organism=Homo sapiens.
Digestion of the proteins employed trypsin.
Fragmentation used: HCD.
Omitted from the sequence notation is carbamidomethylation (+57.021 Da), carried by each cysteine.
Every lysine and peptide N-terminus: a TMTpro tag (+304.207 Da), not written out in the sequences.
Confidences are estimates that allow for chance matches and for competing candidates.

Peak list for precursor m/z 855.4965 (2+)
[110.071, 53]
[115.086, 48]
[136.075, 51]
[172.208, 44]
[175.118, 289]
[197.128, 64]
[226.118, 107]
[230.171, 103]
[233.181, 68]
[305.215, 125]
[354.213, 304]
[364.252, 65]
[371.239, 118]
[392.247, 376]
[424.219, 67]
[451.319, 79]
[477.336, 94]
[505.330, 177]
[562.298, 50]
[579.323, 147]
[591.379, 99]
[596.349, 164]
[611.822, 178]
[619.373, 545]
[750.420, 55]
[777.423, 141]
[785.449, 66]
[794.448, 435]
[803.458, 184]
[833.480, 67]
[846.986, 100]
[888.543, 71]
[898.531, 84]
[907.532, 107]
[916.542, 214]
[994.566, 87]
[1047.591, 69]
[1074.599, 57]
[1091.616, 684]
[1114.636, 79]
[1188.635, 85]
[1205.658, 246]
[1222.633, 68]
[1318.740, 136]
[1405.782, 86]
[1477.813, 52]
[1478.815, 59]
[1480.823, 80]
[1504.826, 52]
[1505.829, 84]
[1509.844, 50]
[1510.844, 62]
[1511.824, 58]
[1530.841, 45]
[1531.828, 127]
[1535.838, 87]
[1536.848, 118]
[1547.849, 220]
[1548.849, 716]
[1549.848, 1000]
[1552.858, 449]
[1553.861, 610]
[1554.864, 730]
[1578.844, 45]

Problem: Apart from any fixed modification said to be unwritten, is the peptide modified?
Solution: None.

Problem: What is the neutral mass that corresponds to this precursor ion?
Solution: Neutral mass: 1708.978 Da; formula: (m/z − 1.00728) × 2.

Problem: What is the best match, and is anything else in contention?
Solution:
#1 SLNPSLPTPQPVR - confident

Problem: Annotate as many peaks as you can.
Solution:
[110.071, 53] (unassigned)
[115.086, 48] (unassigned)
[136.075, 51] (unassigned)
[172.208, 44] (unassigned)
[175.118, 289] (y1+)
[197.128, 64] (int(PV))
[226.118, 107] (int(PQ))
[230.171, 103] (unassigned)
[233.181, 68] (unassigned)
[305.215, 125] (cleaved tag)
[354.213, 304] (y3-NH3+)
[364.252, 65] (a1+)
[371.239, 118] (y3+)
[392.247, 376] (b1+)
[424.219, 67] (int(PTPQ))
[451.319, 79] (unassigned)
[477.336, 94] (a2+)
[505.330, 177] (b2+)
[562.298, 50] (unassigned)
[579.323, 147] (y5-NH3+)
[591.379, 99] (a3+)
[596.349, 164] (y5+)
[611.822, 178] (unassigned)
[619.373, 545] (b3+)
[750.420, 55] (unassigned)
[777.423, 141] (y7-NH3+)
[785.449, 66] (b5-H2O+)
[794.448, 435] (y7+)
[803.458, 184] (b5+)
[833.480, 67] (unassigned)
[846.986, 100] (precursor-NH3++)
[888.543, 71] (a6+)
[898.531, 84] (b6-H2O+)
[907.532, 107] (y8+)
[916.542, 214] (b6+)
[994.566, 87] (y9+)
[1047.591, 69] (unassigned)
[1074.599, 57] (y10-NH3+)
[1091.616, 684] (y10+)
[1114.636, 79] (b8+)
[1188.635, 85] (y11-NH3+)
[1205.658, 246] (y11+)
[1222.633, 68] (unassigned)
[1318.740, 136] (y12+)
[1405.782, 86] (unassigned)
[1477.813, 52] (unassigned)
[1478.815, 59] (unassigned)
[1480.823, 80] (unassigned)
[1504.826, 52] (unassigned)
[1505.829, 84] (unassigned)
[1509.844, 50] (unassigned)
[1510.844, 62] (unassigned)
[1511.824, 58] (unassigned)
[1530.841, 45] (unassigned)
[1531.828, 127] (unassigned)
[1535.838, 87] (unassigned)
[1536.848, 118] (unassigned)
[1547.849, 220] (unassigned)
[1548.849, 716] (unassigned)
[1549.848, 1000] (unassigned)
[1552.858, 449] (unassigned)
[1553.861, 610] (unassigned)
[1554.864, 730] (unassigned)
[1578.844, 45] (unassigned)

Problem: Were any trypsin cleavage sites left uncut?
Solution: No site was missed.